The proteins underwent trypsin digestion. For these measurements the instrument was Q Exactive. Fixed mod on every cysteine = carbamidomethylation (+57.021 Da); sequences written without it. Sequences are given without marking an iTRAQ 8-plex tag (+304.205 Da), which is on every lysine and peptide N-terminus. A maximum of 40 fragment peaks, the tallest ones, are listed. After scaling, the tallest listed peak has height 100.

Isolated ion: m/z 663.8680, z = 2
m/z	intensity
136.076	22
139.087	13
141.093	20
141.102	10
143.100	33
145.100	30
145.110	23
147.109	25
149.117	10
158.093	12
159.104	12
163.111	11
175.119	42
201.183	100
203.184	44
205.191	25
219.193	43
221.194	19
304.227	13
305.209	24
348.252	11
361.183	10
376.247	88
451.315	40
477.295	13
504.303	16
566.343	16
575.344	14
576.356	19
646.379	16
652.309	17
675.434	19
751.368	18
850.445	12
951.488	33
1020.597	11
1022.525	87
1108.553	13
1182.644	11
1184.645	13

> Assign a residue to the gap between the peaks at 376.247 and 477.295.
For a gap of 101.048, the match is threonine (T), with residue mass 101.048.

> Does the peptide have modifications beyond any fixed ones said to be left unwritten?
No, nothing to report.

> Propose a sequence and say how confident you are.
- ATVVYQGER - very strong, 99%

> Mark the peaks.
136.076 (Imm-Y), 158.093 (y1-NH3), 175.119 (y1), 348.252 (a1), 361.183 (y3), 376.247 (b1), 477.295 (b2), 576.356 (b3), 652.309 (y5), 675.434 (b4), 751.368 (y6), 850.445 (y7), 951.488 (y8)

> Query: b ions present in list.
b1, b2, b3 and b4.

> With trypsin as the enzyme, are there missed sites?
None were missed.